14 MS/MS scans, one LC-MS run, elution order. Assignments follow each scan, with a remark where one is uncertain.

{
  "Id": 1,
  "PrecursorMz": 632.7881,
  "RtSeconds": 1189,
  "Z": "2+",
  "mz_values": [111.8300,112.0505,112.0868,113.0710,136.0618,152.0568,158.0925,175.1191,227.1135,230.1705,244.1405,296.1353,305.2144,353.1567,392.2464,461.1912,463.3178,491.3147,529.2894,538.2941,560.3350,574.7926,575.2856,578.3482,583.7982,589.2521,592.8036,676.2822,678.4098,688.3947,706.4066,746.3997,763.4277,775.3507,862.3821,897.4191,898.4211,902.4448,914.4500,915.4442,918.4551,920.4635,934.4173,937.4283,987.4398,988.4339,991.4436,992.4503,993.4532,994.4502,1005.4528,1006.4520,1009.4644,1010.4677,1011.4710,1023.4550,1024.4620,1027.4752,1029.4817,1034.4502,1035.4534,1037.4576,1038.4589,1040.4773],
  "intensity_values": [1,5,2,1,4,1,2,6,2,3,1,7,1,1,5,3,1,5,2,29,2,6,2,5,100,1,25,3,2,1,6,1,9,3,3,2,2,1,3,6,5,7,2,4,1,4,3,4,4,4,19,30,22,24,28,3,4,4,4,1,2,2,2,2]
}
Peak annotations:
175.12	y1 +R
392.25	b1 +[TMTpro]-S
491.31	b2 +V
578.35	b3 +S
706.41	b4 +Q
763.43	b5 +G
158.09	y1-17
244.14	y2-98
461.19	y4-98
589.25	y5-98
676.28	y6-98
775.35	y7-98
560.34	b3-18
688.39	b4-18
746.40	b5-17
463.32	a2
678.41	a4
583.80	prec-98^2
112.09	imm. R-17
305.21	whole tag
Top hit: [TMTpro]-SVSQGC[Carbamidomethyl]S[Phospho]R
Match probability: 95%
Protein match: CLIP-associating protein 2 (CLASP2, O75122)
Neutral mass: 1263.562 Da
Peptide ends: one end was not made by the enzyme
Order not fixed by the main ion series: C6-S7

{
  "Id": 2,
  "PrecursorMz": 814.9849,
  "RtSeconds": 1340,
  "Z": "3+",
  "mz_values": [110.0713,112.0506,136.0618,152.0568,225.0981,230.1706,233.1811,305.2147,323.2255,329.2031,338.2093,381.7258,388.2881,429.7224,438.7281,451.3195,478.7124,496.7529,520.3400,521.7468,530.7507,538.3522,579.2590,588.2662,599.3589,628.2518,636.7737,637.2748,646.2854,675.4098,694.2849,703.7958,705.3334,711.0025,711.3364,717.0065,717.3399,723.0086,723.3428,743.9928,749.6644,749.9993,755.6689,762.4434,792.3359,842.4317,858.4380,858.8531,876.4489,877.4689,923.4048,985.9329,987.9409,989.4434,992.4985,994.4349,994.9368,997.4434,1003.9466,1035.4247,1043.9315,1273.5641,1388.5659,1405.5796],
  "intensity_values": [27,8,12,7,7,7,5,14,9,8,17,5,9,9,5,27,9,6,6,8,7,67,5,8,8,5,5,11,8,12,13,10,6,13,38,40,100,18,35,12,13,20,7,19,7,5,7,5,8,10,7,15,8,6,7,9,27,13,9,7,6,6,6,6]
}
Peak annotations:
451.32	y1 +K[TMTpro]
538.35	y2 +S
675.41	y3 +H
338.21	y3^2
762.44	y4 +S
381.73	y4^2
877.47	y5 +D
992.50	y6 +D
496.75	y6^2
520.34	y2-18
329.20	y3-18^2
646.29	y9-98^2
478.71	b6-98^2
110.07	imm. H
305.21	whole tag
Top hit: [TMTpro]-SRS[Phospho]GS[Phospho]DS[Phospho]DDDDSHSK[TMTpro]
Match probability: 40%
Alternatives: [TMTpro]-S[Phospho]RSGS[Phospho]DS[Phospho]DDDDSHSK[TMTpro] - 30%; [TMTpro]-S[Phospho]RS[Phospho]GSDS[Phospho]DDDDSHSK[TMTpro] - 20%; other - 10%
Localization is not certain.
Protein match: Pre-mRNA-processing factor 40 homolog A (PRPF40A, O75400)
Neutral mass: 2441.933 Da

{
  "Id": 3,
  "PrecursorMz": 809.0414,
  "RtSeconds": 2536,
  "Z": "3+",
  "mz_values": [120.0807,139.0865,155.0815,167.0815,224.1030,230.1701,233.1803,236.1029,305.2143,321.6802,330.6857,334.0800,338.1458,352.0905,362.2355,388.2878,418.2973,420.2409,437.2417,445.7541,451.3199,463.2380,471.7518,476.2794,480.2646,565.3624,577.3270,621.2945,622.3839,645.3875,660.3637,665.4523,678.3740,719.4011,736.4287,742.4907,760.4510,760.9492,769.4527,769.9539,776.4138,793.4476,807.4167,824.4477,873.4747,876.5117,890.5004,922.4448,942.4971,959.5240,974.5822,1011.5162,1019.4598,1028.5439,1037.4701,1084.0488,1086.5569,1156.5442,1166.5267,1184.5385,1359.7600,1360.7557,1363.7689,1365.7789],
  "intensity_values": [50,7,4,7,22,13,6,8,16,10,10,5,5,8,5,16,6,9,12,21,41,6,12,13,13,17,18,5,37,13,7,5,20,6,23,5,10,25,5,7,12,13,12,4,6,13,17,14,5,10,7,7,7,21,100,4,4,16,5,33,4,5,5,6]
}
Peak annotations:
451.32	y1 +K[TMTpro]
565.36	y2 +N
622.38	y3 +G
736.43	y4 +N
793.45	y5 +G
890.50	y6 +P
445.75	y6^2
621.29	y9^2 +PSS[Phospho]
362.24	b1 +[TMTpro]-G
476.28	b2 +N
577.33	b3 +T
678.37	b4 +T
807.42	b5 +E
922.44	b6 +D
1037.47	b7 +D
1184.54	b8 +F
719.40	y4-17
873.47	y6-17
437.24	y6-17^2
959.52	y7-98
480.26	y7-98^2
660.36	b4-18
1019.46	b7-18
1166.53	b8-18
1156.54	a8
155.08	internal PG
334.08	internal PSS[Phospho]-18
352.09	internal PSS[Phospho]
120.08	imm. F
305.21	whole tag
Top hit: [TMTpro]-GNTTEDDFPSS[Phospho]PGNGNK[TMTpro]
Match probability: 95%
Protein match: Pre-mRNA-splicing regulator WTAP (WTAP, Q15007)
Neutral mass: 2424.102 Da
Peptide ends: one end was not made by the enzyme
Order not fixed by the main ion series: P9-S11

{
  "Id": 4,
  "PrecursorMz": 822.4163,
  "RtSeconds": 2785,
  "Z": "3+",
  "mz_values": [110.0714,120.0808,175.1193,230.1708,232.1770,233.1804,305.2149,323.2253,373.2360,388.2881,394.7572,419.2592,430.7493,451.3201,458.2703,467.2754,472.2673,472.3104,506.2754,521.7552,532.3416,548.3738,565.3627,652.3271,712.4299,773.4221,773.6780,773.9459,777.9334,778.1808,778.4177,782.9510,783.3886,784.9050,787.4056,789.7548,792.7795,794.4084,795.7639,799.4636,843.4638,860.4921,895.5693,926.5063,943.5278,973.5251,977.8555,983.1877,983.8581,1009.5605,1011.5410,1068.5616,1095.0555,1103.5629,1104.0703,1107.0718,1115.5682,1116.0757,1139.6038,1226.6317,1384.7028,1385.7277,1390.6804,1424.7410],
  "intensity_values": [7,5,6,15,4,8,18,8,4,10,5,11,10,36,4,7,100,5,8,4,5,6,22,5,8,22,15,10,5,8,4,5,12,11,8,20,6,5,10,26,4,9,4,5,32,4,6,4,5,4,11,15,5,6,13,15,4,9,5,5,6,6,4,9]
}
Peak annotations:
451.32	y1 +K[TMTpro]
565.36	y2 +N
712.43	y3 +F
799.46	y4 +S
419.26	b1 +[TMTpro]-N
532.34	b2 +I
373.24	b4^2 +GR
860.49	b5 +D
430.75	b5^2
843.46	b5-17
943.53	b6-98
472.27	b6-98^2
120.08	imm. F
305.21	whole tag
Top hit: [TMTpro]-NIGRDT[Phospho]PTSAGPNSFNK[TMTpro] via the M+1 peak
Match probability: 75%
Alternatives: other - 25%
Neutral mass: 2464.227 Da (M+1 peak)

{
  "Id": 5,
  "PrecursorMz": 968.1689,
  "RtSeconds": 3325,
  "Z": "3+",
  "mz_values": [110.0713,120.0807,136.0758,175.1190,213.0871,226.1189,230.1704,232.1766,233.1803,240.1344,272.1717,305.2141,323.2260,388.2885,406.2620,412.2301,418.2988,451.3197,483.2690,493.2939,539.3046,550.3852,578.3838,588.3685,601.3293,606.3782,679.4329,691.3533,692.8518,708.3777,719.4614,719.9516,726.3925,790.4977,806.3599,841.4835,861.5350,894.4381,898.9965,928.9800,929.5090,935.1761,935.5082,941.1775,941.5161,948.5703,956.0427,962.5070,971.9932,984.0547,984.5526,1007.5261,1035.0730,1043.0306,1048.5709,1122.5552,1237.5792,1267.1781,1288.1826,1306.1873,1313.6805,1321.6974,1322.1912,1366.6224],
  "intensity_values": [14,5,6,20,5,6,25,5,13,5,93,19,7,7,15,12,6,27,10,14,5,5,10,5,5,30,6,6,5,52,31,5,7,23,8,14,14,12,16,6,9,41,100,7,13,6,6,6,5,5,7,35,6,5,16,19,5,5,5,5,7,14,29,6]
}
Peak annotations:
175.12	y1 +R
272.17	y2 +P
806.36	y7
406.26	b1 +[TMTpro]-T
493.29	b2 +S
606.38	b3 +L
719.46	b4 +I
790.50	b5 +A
861.54	b6 +A
948.57	b7 +S
841.48	b11^2
899.00	b12^2 +D
984.05	b14^2 +LG
1048.57	b15^2 +E
412.23	y4-98
483.27	y5-98
708.38	y7-98
894.44	y9-98
1007.53	y10-98
1122.56	y11-98
1237.58	y12-98
1366.62	y13-98
971.99	y16-98^2
1043.03	y18-98^2
588.37	b3-18
578.38	a3
935.18	prec-98^3
226.12	internal PQ
305.21	whole tag
935.51	prec-98^3+i
984.55	b14^2+i
Top hit: [TMTpro]-TSLIAASGK[TMTpro]EDDLGEPQAAS[Phospho]PR via the M+1 peak
Match probability: 99%
Protein match: G protein-regulated inducer of neurite outgrowth 3 (GPRIN3, Q6ZVF9)
Neutral mass: 2901.485 Da (M+1 peak)
Order not fixed by the main ion series: G8-D11, L13-G14, P16-S20

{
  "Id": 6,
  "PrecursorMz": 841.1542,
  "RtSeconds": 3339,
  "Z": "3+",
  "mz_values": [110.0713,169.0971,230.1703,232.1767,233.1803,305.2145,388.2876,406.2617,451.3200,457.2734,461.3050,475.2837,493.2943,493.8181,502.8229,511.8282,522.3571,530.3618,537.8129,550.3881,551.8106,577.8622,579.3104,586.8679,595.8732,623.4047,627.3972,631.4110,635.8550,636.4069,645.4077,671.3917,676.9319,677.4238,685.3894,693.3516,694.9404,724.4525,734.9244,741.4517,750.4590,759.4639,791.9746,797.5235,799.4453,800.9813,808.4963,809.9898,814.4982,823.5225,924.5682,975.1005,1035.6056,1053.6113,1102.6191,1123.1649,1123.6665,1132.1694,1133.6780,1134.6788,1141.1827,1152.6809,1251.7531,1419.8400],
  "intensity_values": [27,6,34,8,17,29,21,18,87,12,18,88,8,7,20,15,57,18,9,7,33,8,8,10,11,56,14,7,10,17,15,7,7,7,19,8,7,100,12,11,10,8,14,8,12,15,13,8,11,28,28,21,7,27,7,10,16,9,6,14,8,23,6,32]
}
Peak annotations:
451.32	y1 +K[TMTpro]
522.36	y2 +A
623.40	y3 +T
724.45	y4 +T
823.52	y5 +V
924.57	y6 +T
1053.61	y7 +E
1152.68	y8 +V
1251.75	y9 +V
1419.84	y11 +PA
975.10	y13^2 +PK[TMTpro]
406.26	b1 +[TMTpro]-T
1102.62	b4 +S[Phospho]PK[TMTpro]
551.81	b4^2
635.86	b6^2 +PA
685.39	b7^2 +V
734.92	b8^2 +V
799.45	b9^2 +E
1035.61	y7-18
1134.68	y8-18
475.28	b2-98
502.82	b4-98^2
586.87	b6-98^2
636.41	b7-98^2
750.46	b9-98^2
800.98	b10-98^2
808.50	prec-98^3
169.10	internal PA
530.36	internal PK[TMTpro]
797.52	internal PK[TMTpro]PAV
305.21	whole tag
Top hit: [TMTpro]-TS[Phospho]PK[TMTpro]PAVVETVTTAK[TMTpro]
Match probability: 99%
Protein match: Methionine--tRNA ligase, cytoplasmic (MARS1, P56192)
Neutral mass: 2520.441 Da
Order not fixed by the main ion series: P3-K4, P5-A6

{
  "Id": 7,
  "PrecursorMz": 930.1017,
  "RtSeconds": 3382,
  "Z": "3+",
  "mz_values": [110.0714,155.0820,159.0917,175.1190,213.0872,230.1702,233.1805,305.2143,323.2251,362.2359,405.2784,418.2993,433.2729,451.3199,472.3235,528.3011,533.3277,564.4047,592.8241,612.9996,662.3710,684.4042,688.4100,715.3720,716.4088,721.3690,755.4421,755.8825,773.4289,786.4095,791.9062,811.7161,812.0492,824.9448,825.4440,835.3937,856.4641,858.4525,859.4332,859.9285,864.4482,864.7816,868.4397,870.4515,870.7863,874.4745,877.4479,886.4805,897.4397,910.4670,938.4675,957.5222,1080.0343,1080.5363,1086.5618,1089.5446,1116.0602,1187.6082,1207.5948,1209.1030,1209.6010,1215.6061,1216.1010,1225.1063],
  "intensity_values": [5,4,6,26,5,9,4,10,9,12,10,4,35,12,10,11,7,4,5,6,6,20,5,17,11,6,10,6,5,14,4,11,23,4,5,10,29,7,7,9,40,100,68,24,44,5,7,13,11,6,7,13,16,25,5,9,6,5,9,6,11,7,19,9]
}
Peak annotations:
175.12	y1 +R
715.37	y7
786.41	y8 +A
528.30	y10^2 +LR
592.82	y11^2 +E
721.37	y13^2 +QE
362.24	b1 +[TMTpro]-G
433.27	b2 +A
716.41	b4 +PW
773.43	b5 +G
755.88	y14-98^2
868.44	y17-98^2
856.46	b6-98
405.28	a2
688.41	a4
159.09	imm. W
305.21	whole tag
Top hit: [TMTpro]-GAPWGT[Phospho]PGAS[Phospho]QEELRAPGSVAER via the M+1 peak
Match probability: 99%
Protein match: Striated muscle preferentially expressed protein kinase (SPEG, Q15772)
Neutral mass: 2787.283 Da (M+1 peak)
Order not fixed by the main ion series: P3-W4, T6-S10, Q11-E12, L14-R15, P17-E22

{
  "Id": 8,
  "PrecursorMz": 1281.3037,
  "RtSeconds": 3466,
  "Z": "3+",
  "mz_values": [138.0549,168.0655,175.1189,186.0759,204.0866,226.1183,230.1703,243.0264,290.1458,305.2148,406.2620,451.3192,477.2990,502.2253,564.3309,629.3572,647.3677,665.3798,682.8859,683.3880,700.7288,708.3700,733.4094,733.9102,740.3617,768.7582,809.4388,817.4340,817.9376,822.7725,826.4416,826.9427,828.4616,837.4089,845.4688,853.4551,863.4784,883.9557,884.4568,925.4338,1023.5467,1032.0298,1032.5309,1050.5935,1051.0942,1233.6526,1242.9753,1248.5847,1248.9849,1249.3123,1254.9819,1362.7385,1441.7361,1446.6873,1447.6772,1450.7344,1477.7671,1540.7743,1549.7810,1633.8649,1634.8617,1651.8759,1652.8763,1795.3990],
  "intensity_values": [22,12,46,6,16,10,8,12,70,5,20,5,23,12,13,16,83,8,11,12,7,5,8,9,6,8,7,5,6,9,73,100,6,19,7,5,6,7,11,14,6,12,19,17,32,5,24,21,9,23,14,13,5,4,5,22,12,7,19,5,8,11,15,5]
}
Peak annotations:
175.12	y1 +R
290.15	y2 +D
502.23	y4 +PD
682.89	y12^2
733.41	y13^2 +T
1651.88	y15 +GE
826.44	y15^2
883.96	y16^2 +N[Deamidated]
1032.03	y19^2 +PQA
406.26	b1 +[TMTpro]-T
477.30	b2 +A
564.33	b3 +S
665.38	b4 +T
863.48	b6 +PT
740.36	y6-17
853.46	y7-17
1633.86	y15-18
1634.86	y15-17
817.43	y15-18^2
647.37	b4-18
845.47	b6-18
226.12	internal PQ
305.21	whole tag
683.39	y12^2+i
733.91	y13^2+i
817.94	y15-18^2+i
826.94	y15^2+i
884.46	y16^2+i
1032.53	y19^2+i
1652.88	y15+i
Top hit: [TMTpro]-TASTPTPPQT[Phospho]GGGLEPQAN[Deamidated]GETPQVAVIVRPDDR
Match probability: 90%
Protein match: Eukaryotic translation initiation factor 4 gamma 1 (EIF4G1, Q04637)
Neutral mass: 3840.889 Da
Order not fixed by the main ion series: P5-T6, P7-E15, P16-A18, G20-E21, P23-R30, P31-D32

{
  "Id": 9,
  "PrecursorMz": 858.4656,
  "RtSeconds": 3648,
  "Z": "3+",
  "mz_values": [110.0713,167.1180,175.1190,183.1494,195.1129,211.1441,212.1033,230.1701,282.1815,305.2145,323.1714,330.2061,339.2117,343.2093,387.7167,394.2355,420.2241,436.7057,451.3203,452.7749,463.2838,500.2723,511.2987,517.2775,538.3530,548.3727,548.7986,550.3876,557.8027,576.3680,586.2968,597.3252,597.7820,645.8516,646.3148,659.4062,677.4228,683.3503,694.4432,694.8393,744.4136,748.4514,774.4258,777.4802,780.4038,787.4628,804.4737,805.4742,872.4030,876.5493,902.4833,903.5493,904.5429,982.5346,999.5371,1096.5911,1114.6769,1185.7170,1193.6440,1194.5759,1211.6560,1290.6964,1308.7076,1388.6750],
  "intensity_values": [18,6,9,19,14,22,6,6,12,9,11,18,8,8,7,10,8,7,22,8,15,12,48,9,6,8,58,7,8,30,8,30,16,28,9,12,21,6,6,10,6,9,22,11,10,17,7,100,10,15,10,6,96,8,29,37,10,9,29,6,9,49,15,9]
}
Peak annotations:
175.12	y1 +R
343.21	y3 +PA
511.30	y5 +PA
872.40	y8 +PPS[Phospho]
436.71	y8^2
1194.58	y12
597.78	y12^2
646.31	y13^2 +P
1388.68	y14 +P
694.84	y14^2
463.28	b2 +[TMTpro]-GT
576.37	b3 +L
805.47	b5 +TQ
904.54	b6 +V
1114.68	b8 +PL
1185.72	b9 +A
774.43	y8-98
387.72	y8-98^2
902.48	y10-98
999.54	y11-98
500.27	y11-98^2
1096.59	y12-98
548.80	y12-98^2
1193.64	y13-98
597.33	y13-98^2
1290.70	y14-98
645.85	y14-98^2
659.41	b4-18
787.46	b5-18
548.37	a3
777.48	a5
876.55	a6
167.12	internal PP-28
183.15	internal PL-28
195.11	internal PP
211.14	internal PL
282.18	internal PLA
323.17	internal PPGA
420.22	internal PPPGA
517.28	internal PPPPGA
305.21	whole tag
Top hit: [TMTpro]-GTLTQVPLAPPPPGAPPS[Phospho]PAPAR
Match probability: 99%
Protein match: Protein PRRC2A (PRRC2A, P48634)
Neutral mass: 2572.375 Da
Peptide ends: one end was not made by the enzyme
Order not fixed by the main ion series: G1-T2, T4-Q5, P7-L8, P12-A15, P16-S18, P19-A20, P21-A22

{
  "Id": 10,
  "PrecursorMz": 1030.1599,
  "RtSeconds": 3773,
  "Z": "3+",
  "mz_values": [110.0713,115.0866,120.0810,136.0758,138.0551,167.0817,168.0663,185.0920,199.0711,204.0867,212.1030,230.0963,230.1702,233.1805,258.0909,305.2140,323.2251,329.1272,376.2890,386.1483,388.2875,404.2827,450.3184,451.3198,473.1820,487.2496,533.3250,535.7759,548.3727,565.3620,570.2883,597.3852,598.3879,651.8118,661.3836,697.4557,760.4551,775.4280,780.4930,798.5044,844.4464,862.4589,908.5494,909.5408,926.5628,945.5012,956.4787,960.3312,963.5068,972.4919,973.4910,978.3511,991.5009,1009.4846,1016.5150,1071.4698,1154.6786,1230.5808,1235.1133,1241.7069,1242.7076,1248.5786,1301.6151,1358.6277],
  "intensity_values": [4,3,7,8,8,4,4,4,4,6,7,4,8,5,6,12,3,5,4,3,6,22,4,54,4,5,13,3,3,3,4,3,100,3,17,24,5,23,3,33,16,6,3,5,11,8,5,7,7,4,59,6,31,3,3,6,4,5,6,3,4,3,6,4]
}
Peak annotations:
451.32	y1 +K[TMTpro]
598.39	y2 +F
697.46	y3 +V
798.50	y4 +T
926.56	y5 +Q
1154.68	y7 +DL
1241.71	y8 +S
404.28	b1 +[TMTpro]-V
533.33	b2 +E
661.38	b3 +Q
775.43	b4 +N
1071.47	b6 +S[Phospho]E
780.49	y4-18
908.55	y5-18
909.54	y5-17
844.45	b5-98
973.49	b6-98
1230.58	b8-98
1301.62	b9-98
1358.63	b10-98
376.29	a1
230.10	internal PC[Carbamidomethyl]-28
258.09	internal PC[Carbamidomethyl]
329.13	internal PC[Carbamidomethyl]A
386.15	internal PC[Carbamidomethyl]AG
473.18	internal PC[Carbamidomethyl]AGS
120.08	imm. F
305.21	whole tag
1242.71	y8+i
Top hit: [TMTpro]-VEQNS[Phospho]EPC[Carbamidomethyl]AGSSSESDLQTVFK[TMTpro] via the M+1 peak
Match probability: 90%
Protein match: Putative E3 ubiquitin-protein ligase UBR7 (UBR7, Q8N806)
Neutral mass: 3087.458 Da (M+1 peak)
Order not fixed by the main ion series: S5-E6, P7-E14, D16-L17

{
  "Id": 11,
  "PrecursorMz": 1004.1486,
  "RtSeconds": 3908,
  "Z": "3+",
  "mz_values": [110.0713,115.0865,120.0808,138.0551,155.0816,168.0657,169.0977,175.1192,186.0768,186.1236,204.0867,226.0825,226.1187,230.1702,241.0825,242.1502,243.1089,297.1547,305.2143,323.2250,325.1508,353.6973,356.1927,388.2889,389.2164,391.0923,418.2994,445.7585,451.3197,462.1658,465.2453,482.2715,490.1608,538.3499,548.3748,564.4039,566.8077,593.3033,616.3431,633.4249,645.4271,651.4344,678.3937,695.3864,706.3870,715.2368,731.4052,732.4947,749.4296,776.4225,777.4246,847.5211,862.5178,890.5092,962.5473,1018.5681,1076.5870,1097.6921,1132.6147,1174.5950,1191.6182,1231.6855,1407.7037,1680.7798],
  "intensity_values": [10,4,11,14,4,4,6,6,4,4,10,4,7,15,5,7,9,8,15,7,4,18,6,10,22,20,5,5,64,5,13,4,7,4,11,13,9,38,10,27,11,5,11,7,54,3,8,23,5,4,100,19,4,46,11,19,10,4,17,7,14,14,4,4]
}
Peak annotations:
451.32	y1 +K[TMTpro]
564.40	y2 +L
731.41	y3 +S[Phospho]
465.25	b1 +[TMTpro]-C[Carbamidomethyl]
593.30	b2 +Q
706.39	b3 +L
777.42	b4 +A
890.51	b5 +L
1018.57	b6 +Q
1132.61	b7 +N
1231.69	b8 +V
633.42	y3-98
732.49	y4-98
847.52	y5-98
962.55	y6-98
1076.59	y7-98
1191.62	y8-98
1680.78	y12-98
678.39	a3
749.43	a4
862.52	a5
242.15	internal QL
243.11	internal QN
356.19	internal LQN
391.09	internal C[Carbamidomethyl]DD
490.16	internal VC[Carbamidomethyl]DD
305.21	whole tag
Top hit: [TMTpro]-C[Carbamidomethyl]QLALQNVC[Carbamidomethyl]DDVDNDDVS[Phospho]LK[TMTpro] via the M+1 peak
Match probability: 99%
Protein match: Alpha-ketoglutarate-dependent dioxygenase FTO (FTO, Q9C0B1)
Neutral mass: 3009.424 Da (M+1 peak)
Order not fixed by the main ion series: C9-V17

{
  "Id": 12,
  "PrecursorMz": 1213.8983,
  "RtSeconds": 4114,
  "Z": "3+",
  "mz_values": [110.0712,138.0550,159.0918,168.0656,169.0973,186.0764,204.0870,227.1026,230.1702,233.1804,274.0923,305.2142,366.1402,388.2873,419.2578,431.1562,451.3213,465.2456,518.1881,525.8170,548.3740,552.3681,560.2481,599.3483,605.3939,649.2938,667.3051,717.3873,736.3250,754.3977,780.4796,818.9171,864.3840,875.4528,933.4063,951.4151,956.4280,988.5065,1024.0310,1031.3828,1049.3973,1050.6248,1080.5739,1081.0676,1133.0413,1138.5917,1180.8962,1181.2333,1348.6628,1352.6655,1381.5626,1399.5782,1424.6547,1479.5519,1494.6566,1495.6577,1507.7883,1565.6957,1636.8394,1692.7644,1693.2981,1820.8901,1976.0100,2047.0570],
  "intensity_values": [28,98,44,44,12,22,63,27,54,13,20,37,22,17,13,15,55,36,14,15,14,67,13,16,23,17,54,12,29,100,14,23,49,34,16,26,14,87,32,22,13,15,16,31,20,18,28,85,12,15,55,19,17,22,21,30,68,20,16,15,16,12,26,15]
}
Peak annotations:
451.32	y1 +K[TMTpro]
552.37	y2 +T
780.48	y4 +LD
1050.62	y6 +NR
525.82	y6^2
1507.79	y10
754.40	y10^2
1636.84	y11 +E
818.92	y11^2
875.45	y12^2 +I
1976.01	y14 +PE
988.51	y14^2
2047.06	y15 +A
1024.03	y15^2
1080.57	y16^2 +I
465.25	b1 +[TMTpro]-C[Carbamidomethyl]
667.31	b3 +SD
1049.40	b6 +S[Phospho]QS
1479.55	b9 +WED
649.29	b3-18
736.33	b4-98
864.38	b5-98
951.42	b6-98
1031.38	b6-18
1381.56	b9-98
1494.66	b10-98
1565.70	b11-98
1180.90	prec-98^3
169.10	internal AP
227.10	internal PE
431.16	internal WED
518.19	internal SWED
159.09	imm. W
305.21	whole tag
1081.07	y16^2+i
1181.23	prec-98^3+i
1495.66	b10-98+i
Top hit: [TMTpro]-C[Carbamidomethyl]SDS[Phospho]QSWEDIAPEIEPC[Carbamidomethyl]AENRLDTK[TMTpro] via the M+1 peak
Match probability: 95%
Protein match: TP53-binding protein 1 (TP53BP1, Q12888)
Neutral mass: 3638.673 Da (M+1 peak)
Order not fixed by the main ion series: S2-D3, S4-S6, W7-D9, P12-E13, P16-E19, N20-R21, L22-D23

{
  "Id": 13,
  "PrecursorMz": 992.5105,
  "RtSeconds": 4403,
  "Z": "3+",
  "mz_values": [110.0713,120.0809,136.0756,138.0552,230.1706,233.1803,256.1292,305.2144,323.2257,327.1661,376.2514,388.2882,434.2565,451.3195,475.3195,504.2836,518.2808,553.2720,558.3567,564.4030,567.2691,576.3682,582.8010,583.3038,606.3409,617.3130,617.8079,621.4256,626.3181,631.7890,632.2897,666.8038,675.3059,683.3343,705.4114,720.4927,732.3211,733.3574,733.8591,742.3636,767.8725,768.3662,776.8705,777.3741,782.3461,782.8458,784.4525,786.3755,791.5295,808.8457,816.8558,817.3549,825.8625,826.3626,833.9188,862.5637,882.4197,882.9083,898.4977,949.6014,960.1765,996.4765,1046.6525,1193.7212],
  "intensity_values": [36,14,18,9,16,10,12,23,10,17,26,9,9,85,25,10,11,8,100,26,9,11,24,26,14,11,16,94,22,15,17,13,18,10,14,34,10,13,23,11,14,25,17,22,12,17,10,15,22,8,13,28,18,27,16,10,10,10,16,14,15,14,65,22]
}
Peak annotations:
451.32	y1 +K[TMTpro]
564.40	y2 +L
621.43	y3 +G
720.49	y4 +V
791.53	y5 +A
862.56	y6 +A
949.60	y7 +S
1046.65	y8 +P
1193.72	y9 +F
376.25	b1 +[TMTpro]-A
475.32	b2 +V
996.48	b6
567.27	b7^2 +H
631.79	b8^2 +E
675.31	b9^2 +S
558.36	b3-98
784.45	b5-98
898.50	b6-98
518.28	b7-98^2
582.80	b8-98^2
626.32	b9-98^2
742.36	b11-98^2
782.35	b11-18^2
825.86	b12-18^2
256.13	internal PSA
327.17	internal PSAA
110.07	imm. H
120.08	imm. F
305.21	whole tag
583.30	b8-98^2+i
632.29	b8^2+i
782.85	b11-18^2+i
826.36	b12-18^2+i
Top hit: [TMTpro]-AVT[Phospho]PENHESMTSIFPSAAVGLK[TMTpro] via the M+1 peak
Match probability: 99%
Protein match: NEDD4-binding protein 2 (N4BP2, Q86UW6)
Neutral mass: 2974.510 Da (M+1 peak)
Order not fixed by the main ion series: T3-N6, M10-I13

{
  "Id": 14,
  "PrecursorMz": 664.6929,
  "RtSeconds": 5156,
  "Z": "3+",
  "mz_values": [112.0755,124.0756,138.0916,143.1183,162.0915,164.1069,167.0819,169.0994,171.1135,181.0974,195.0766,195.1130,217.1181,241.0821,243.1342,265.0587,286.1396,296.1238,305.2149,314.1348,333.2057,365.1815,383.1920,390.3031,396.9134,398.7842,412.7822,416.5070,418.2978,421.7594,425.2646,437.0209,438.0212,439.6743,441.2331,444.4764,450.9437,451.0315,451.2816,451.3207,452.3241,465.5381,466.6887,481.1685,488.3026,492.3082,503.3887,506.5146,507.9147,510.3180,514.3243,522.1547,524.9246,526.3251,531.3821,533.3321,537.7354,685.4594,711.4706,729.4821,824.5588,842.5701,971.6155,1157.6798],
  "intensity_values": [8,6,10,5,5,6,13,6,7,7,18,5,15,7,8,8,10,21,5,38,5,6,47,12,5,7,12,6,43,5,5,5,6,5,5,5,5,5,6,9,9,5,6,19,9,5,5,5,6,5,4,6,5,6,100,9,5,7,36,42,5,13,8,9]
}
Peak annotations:
217.12	y2 +PT
481.17	y4 +PS[Phospho]
418.30	b1 +[TMTpro]-I
531.38	b2 +I
729.48	b4 +PT
842.57	b5 +L
971.62	b6 +E
1157.68	b8 +EG
286.14	y3-98
383.19	y4-98
711.47	b4-18
824.56	b5-18
390.30	a1
503.39	a2
143.12	internal GL-28
171.11	internal GL
243.13	internal LE
265.06	internal PS[Phospho]
441.23	internal PTLE
305.21	whole tag
Top hit: [TMTpro]-IIPTLEEGLQLPS[Phospho]PT
Match probability: 99%
Protein match: Heterogeneous nuclear ribonucleoprotein K (HNRNPK, P61978)
Neutral mass: 1991.057 Da
Peptide ends: one end was not made by the enzyme
Order not fixed by the main ion series: P3-T4, E7-G8, L9-L11, P12-S13, P14-T15

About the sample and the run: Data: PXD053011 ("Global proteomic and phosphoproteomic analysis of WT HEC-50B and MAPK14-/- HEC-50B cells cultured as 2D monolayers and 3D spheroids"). The sample originates from Homo sapiens. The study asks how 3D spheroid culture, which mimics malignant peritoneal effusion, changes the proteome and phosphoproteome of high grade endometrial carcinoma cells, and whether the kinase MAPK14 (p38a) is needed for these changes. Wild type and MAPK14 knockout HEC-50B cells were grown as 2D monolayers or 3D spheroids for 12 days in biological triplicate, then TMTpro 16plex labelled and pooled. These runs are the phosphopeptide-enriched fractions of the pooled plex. enzyme=trypsin. Tandem mass spectra were obtained on Orbitrap Exploris 480 by means of HCD fragmentation.